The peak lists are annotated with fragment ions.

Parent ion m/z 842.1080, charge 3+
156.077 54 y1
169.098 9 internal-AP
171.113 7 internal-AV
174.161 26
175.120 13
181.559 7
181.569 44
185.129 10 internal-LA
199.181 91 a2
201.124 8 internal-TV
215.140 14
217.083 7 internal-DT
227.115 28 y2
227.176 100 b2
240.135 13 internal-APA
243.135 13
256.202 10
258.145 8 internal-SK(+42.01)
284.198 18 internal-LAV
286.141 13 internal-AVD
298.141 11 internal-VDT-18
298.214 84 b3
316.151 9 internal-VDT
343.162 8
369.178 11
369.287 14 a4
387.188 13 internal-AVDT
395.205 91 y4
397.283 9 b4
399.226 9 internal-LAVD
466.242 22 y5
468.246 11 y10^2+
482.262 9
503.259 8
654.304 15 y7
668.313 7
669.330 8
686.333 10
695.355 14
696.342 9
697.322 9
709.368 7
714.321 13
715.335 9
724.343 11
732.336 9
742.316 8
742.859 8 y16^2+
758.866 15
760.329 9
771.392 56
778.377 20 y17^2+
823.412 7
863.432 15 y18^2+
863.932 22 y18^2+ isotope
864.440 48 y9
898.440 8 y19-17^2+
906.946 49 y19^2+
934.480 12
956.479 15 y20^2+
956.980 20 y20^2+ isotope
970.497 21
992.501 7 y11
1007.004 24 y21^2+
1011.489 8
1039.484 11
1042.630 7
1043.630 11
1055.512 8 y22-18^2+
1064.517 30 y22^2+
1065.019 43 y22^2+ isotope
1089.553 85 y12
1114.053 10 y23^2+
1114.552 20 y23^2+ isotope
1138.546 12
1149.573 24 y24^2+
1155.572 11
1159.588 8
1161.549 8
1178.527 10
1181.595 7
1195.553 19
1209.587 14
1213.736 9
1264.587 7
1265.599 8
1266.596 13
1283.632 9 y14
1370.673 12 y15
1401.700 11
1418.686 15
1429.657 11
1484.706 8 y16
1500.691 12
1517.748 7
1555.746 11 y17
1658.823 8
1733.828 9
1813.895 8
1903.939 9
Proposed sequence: ILAVDTVSK(+42.01)ANSGHPGAPLGMAPAAH (confidence 99%)
Mods: acetylation on K9 | Chemical formula: C110H178N32O34S | Calculated mass: 2523.2904 Da | Error: +4.7 ppm | Backbone bonds with an ion: 20 of 25 | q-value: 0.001 | Species: Saccharomyces cerevisiae | Specificity: one end was not made by the enzyme | Residues whose order the peaks leave open: G13-H14, P18-L19, G20-M21, P23-A24

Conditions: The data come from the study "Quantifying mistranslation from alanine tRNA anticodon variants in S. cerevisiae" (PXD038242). Source species: Saccharomyces cerevisiae. Digestion protease: trypsin. Acquired on Orbitrap Eclipse with HCD.